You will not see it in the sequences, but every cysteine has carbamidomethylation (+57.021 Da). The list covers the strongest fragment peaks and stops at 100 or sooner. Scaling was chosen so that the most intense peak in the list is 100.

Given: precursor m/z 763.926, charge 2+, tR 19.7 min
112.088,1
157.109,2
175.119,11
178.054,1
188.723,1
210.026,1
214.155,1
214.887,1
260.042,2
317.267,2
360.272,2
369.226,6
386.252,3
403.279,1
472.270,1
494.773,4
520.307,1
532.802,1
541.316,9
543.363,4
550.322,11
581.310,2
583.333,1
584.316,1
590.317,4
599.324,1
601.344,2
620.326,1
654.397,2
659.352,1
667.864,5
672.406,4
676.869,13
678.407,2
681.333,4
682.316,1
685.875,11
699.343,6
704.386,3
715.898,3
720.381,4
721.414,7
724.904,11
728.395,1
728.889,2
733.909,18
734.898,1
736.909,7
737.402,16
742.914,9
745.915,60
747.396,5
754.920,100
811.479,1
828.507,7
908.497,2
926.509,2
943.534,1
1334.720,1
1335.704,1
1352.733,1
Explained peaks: y1 175.119, y5 543.363, y6 672.406, y7 828.507, y8 943.534, y8++ 472.270, y9++ 550.322, b5 584.316, b6 699.343, b11++ 620.326, b12 1352.733, b12++ 676.869, y1-H2O 157.109, y6-H2O 654.397, y7-NH3 811.479, y8-NH3 926.509, y9-H2O++ 541.316, y10-NH3++ 599.324, b6-H2O 681.333, b6-NH3 682.316, b12-H2O 1334.720, b12-NH3 1335.704, b12-H2O++ 667.864, a2 214.155, parent-H2O++ 754.920, imm. R-NH3 112.088
ID: QLADRDRELAALR [0.99]
Mods: none | Molecular formula: C63H111N23O21 | Theoretical neutral mass: 1525.8325 Da | Organism: Candidatus Nitrospira | Stretches of unproven order: Q1-D4, L9-A11

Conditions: Organism(s): Candidatus Nitrospira inopinata. Cleavage enzyme: trypsin. MS2 spectra: HCD, acquired on Q Exactive HF.